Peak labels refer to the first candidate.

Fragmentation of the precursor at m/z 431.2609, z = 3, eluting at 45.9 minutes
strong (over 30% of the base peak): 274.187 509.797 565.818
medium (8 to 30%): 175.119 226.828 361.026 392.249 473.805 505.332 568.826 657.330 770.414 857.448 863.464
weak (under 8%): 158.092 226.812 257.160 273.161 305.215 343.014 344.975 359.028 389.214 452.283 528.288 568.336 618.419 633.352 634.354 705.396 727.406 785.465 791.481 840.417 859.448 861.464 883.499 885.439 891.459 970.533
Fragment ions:
y1 +R: 175.12
y2 +V: 274.19
y3 +D: 389.21
y4^2 +R: 273.16
b1 +[TMTpro]-S: 392.25
b2 +I: 505.33
b3 +L: 618.42
b5^2 +ER: 452.28
b6^2 +D: 509.80
y1-NH3: 158.09
y2-NH3: 257.16
y4-NH3: 528.29
y5-NH3: 657.33
y6-NH3: 770.41
y7-NH3: 883.50
intact tag: 305.22
Possible peptides:
1. [TMTpro]-SILERDVR - 99%
Molecular formula: C49[13C]7H99N15[15N]2O17; Bond coverage: 7 of 7; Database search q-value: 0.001; Observed mass: 1290.761 Da

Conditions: Digested with trypsin. MS used: Orbitrap Fusion Lumos.